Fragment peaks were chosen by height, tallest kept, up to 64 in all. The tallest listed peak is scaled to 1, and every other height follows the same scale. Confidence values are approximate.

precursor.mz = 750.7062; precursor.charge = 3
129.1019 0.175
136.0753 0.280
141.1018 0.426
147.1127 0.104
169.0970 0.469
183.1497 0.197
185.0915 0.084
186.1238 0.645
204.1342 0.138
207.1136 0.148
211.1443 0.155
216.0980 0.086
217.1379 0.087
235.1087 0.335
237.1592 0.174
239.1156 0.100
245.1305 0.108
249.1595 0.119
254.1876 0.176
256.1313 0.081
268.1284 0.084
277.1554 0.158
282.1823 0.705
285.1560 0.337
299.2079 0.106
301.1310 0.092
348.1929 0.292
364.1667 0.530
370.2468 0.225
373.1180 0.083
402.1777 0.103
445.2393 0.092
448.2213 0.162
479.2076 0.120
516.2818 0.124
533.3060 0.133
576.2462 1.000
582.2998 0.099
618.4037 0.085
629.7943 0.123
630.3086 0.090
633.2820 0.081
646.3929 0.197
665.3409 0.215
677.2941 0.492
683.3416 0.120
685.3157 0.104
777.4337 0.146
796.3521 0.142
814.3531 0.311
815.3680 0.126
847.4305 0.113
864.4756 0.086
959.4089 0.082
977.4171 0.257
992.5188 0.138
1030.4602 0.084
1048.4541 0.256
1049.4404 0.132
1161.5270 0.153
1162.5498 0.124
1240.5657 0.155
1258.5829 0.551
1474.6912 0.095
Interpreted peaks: 129.1019 = y1-H2O; 136.0753 = imm Y; 141.1018 = b2-H2O²⁺; 147.1127 = y1; 183.1497 = internal-PL-CO; 186.1238 = y2-H2O; 204.1342 = y2; 207.1136 = internal-AY-CO; 211.1443 = internal-PL; 216.0980 = internal-SQ; 217.1379 = internal-LM-CO; 235.1087 = internal-AY; 239.1156 = internal-HT; 245.1305 = internal-LM; 249.1595 = internal-YL-CO; 277.1554 = internal-YL; 282.1823 = b2-NH3; 299.2079 = b2; 301.1310 = internal-YH; 348.1929 = internal-AYL; 364.1667 = y3; 370.2468 = b3; 373.1180 = internal-PDC(+57.02); 402.1777 = internal-YHT; 516.2818 = b4-NH3; 533.3060 = b4; 576.2462 = y5; 582.2998 = internal-PLAYH; 629.7943 = y11²⁺; 646.3929 = b5; 677.2941 = y6; 685.3157 = y12-NH3²⁺; 777.4337 = b6; 814.3531 = y7; 847.4305 = b7-NH3; 864.4756 = b7; 959.4089 = y8-H2O; 977.4171 = y8; 992.5188 = b8; 1048.4541 = y9; 1161.5270 = y10; 1240.5657 = y11-H2O; 1258.5829 = y11
Peptide matches: {"LK(+57.02)AYLMSQPLAYHTPDC(+57.02)GK": 0.55, "(+57.02)-LKAYLMSQPLAYHTPDC(+57.02)GK": 0.20, "other": 0.25}
Localization is not certain.
Neutral mass: 2249.097 Da

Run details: Source species: Mus musculus. Sample details: material: liver; extract: carbamyl-lysine peptide immunoenrichment. Digested with trypsin. These are HCD spectra acquired on Orbitrap Fusion Lumos.